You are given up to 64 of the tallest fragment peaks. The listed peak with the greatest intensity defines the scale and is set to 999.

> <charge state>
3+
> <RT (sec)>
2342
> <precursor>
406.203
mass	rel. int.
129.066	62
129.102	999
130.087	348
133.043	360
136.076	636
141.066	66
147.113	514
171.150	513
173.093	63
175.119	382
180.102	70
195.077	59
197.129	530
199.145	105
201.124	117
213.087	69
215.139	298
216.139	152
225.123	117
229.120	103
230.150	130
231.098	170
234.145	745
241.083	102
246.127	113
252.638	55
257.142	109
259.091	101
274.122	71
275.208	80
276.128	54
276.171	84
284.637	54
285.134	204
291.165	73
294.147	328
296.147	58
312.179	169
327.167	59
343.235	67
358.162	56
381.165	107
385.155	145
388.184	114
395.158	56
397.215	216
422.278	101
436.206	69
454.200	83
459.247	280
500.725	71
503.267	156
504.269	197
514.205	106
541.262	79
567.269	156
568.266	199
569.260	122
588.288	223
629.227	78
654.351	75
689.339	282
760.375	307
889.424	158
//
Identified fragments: a2 = 171.150, y1 = 175.119, b2 = 199.145, y2 = 312.179, int(VEE) = 358.162, y7-H2O^2 = 436.206, y3 = 459.247, y8-H2O^2 = 500.725, y4 = 588.288, y5 = 689.339, y6 = 760.375, y7 = 889.424
Top candidate: VVEEATEFHR
Confidence: 0.99
Modifications: none
Elemental formula: C53H81N15O18
Monoisotopic mass: 1215.5884 Da
Explained intensity: 22%
Cleavages seen: 8 of 9
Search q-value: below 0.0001

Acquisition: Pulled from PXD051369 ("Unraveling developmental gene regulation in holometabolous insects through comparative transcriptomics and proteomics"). The sample was prepared from Bombyx mori. Sample details: material: whole animal; time: pupa, day 3 post-pupation; stage: pupa. Protein digestion was performed with trypsin. Instrument: Orbitrap Exploris 480 (fragmentation by HCD).